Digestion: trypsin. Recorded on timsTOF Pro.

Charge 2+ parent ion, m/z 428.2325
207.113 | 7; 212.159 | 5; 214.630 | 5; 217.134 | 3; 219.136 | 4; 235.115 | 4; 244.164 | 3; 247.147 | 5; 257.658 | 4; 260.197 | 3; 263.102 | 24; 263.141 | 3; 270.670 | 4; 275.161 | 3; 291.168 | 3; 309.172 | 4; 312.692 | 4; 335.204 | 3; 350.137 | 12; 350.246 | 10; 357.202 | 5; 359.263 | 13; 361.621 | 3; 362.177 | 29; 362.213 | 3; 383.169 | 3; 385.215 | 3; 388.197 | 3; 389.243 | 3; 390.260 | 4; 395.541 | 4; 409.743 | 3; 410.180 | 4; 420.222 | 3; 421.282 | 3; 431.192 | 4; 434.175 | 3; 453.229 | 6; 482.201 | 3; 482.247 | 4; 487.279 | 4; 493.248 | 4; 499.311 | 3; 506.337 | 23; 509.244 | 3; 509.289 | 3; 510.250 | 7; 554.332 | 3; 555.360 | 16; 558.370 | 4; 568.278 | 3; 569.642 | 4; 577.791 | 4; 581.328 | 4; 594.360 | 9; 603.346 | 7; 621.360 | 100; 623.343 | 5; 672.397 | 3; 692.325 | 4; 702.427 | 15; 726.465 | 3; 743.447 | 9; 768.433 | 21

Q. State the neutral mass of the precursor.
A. 854.450 Da, where the mass equals 2 times (m/z − 1.00728).

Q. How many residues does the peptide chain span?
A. Number of residues: 7.

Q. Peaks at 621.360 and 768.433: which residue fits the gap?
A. The spacing of 147.073 matches phenylalanine (F), whose residue mass is 147.068.

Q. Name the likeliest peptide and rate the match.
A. SFDFVIK
Posterior probability: 0.99
Competing matches: none

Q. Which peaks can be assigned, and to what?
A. 260.197 = y2; 359.263 = y3; 506.337 = y4; 621.360 = y5; 768.433 = y6; 350.137 = b3; 603.346 = y5-H2O; 207.113 = a2; 509.244 = internal-FDFV